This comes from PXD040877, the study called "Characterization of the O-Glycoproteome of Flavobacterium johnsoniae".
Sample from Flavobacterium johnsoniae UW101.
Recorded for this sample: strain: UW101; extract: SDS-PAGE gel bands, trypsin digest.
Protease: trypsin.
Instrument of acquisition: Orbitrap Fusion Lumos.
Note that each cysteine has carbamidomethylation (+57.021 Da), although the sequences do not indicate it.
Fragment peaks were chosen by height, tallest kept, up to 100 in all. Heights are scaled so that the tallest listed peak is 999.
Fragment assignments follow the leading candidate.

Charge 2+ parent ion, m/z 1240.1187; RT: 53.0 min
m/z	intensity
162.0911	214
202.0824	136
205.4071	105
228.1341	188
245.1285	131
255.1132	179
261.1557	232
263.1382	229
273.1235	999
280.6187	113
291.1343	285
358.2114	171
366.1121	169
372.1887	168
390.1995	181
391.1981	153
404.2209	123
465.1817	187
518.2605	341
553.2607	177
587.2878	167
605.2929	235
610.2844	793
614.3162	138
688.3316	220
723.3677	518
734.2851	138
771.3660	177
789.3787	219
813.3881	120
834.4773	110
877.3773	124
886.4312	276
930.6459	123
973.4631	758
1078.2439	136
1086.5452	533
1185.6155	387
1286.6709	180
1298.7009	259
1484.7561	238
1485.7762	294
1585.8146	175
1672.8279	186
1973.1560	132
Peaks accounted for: 261.1557 (y2); 390.1995 (y3); 553.2607 (y4); 610.2844 (y5); 723.3677 (y6); 886.4312 (y7); 973.4631 (y8); 1086.5452 (y9); 1185.6155 (y10); 1298.7009 (y11); 1484.7561 (y13); 1585.8146 (y14); 291.1343 (b2); 404.2209 (b3); 518.2605 (b4); 605.2929 (b5); 372.1887 (y3-H2O); 273.1235 (b2-H2O); 587.2878 (b5-H2O); 688.3316 (b6-H2O); 789.3787 (b7-H2O); 162.0911 (a1); 263.1382 (a2); 202.0824 (int NS); 228.1341 (int LN)
Sequence: [+42.0106]-FTLNSTTSTGEIVISYLGYENK
How sure: good
Other possibilities: nothing close
Modifications: acetylation on the N-terminus
Chemical formula: C111H171N25O39
Calculated monoisotopic mass: 2478.2166 Da
Error: +2.5 ppm
Explained intensity: 72%
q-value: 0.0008
From protein: SusC-like TonB-dependent receptor (Fjoh_0736, A5FLZ8)
Location: 59-80
Organism: Flavobacterium johnsoniae
Neutral mass: 2478.223 Da